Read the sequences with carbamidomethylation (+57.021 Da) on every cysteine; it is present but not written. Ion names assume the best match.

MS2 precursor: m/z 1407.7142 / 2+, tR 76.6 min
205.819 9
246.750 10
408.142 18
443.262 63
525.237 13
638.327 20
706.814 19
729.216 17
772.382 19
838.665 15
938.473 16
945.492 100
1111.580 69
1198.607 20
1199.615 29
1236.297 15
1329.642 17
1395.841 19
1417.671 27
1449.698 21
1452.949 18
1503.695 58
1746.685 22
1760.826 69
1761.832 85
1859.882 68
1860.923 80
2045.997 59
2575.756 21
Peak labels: y(4) 443.262, b(7)-H2O 638.327, y(7) 772.382, y(10) 1111.580, y(11) 1198.607, y(24)-NH3++ 1199.615, y(12) 1329.642, y(14) 1503.695, y(17) 1760.826, y(17) isotope 1761.832, y(18) 1859.882, y(20) 2045.997
Sequences that fit: {"LSAQGQAISVVGSLSSMSPLEEEAPQAK": 0.90}
Modifications: none; Chemical formula: C119H200N32O44S; Mass error: +0.8 ppm; Intensity explained: 57%; Backbone bonds with an ion: 9 of 27; Protein: Symplekin (SYMPK, Q92797); Protein's organism: Homo sapiens

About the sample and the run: The sample originates from Homo sapiens. Sample details: strain: U2OS; treatment: hydroxyurea; time: 24 h; extract: His10-SUMO-2 conjugate purification (denaturing). Enzyme: trypsin. The method of fragmentation was HCD.